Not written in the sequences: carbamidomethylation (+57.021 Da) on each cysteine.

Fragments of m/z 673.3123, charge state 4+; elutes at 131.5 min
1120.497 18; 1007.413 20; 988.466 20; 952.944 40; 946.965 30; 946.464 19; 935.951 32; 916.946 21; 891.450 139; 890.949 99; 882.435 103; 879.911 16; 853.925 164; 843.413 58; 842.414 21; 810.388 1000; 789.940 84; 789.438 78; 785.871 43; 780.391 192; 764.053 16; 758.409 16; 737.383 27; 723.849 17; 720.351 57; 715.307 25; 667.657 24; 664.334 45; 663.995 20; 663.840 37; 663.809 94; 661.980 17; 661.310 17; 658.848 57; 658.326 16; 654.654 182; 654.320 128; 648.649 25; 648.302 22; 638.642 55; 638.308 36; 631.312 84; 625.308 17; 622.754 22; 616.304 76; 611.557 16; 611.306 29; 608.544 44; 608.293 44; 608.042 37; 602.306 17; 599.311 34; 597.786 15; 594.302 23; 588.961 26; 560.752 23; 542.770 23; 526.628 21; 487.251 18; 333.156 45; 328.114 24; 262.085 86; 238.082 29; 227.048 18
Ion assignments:
663.809  y_10++
720.351  y_11++
785.871  y_12++
842.414  y_13++
988.466  y_15++
810.388  y_19+++
608.042  y_19++++
262.085  b_2
715.307  b_6
1007.413  b_8
1120.497  b_9
608.293  y_19++++ iso1
608.544  y_19++++ iso2
Rank 1: TCPQEVYELMLGCWQREPHTR
P(correct): 0.90
Chemical formula: C115H176N34O35S3 | Mass error: +0.1 ppm | Intensity explained: 39% | Backbone bonds with an ion: 6 of 20 | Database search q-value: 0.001 | Protein match: BDNF/NT-3 growth factors receptor (Ntrk2, P15209) | Location: 776-796 | Species: Mus musculus | Order taken from the database: T1-C2, P3-V6, Y7-E8, G12-R21

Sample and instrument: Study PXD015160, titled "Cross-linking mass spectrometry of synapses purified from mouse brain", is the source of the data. Species sampled: Mus musculus. Synaptosomes cross-linked with 1 mM DSSO, urea denaturation, DTT/iodoacetamide, Lys-C and trypsin digestion, C18 desalting, SCX fractionation; C18 reversed-phase LC, Orbitrap Fusion CID-MS2-MS3-ETD-MS2. The digesting enzyme was trypsin. Fragmentation by CID; spectra measured on LTQ Orbitrap.